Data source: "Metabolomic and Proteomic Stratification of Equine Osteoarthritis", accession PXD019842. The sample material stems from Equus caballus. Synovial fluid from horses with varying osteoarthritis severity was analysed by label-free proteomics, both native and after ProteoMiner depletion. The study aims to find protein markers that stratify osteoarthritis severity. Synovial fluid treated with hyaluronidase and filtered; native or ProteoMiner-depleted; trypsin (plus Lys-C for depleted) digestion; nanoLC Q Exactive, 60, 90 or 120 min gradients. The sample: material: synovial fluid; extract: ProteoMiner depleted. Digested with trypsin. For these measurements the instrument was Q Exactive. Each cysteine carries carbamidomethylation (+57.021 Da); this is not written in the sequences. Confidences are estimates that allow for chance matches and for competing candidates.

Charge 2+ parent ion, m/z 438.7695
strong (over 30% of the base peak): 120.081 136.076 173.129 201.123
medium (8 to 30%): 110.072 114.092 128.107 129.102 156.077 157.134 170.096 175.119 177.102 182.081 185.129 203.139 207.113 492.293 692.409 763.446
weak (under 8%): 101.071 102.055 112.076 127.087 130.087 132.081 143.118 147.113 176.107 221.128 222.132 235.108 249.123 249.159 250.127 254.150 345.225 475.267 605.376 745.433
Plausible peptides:
  LASLFGIR (firm, 99%)
Chemical formula: C41H69N11O10
Calculated monoisotopic mass: 875.5229 Da
Mass error: +1.8 ppm
Share of listed intensity explained: 29%
Cleavages seen: 6 of 7
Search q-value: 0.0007
From protein: Coagulation factor V (F5, F7DZ01)
Residues the ladder does not order: G6-I7
Fragment annotation: [(120.081, "imm F"), (157.134, "a2"), (175.119, "y1"), (185.129, "b2"), (254.150, "b3-18"), (345.225, "y3"), (475.267, "y4-17"), (492.293, "y4"), (605.376, "y5"), (692.409, "y6"), (745.433, "y7-18"), (763.446, "y7")]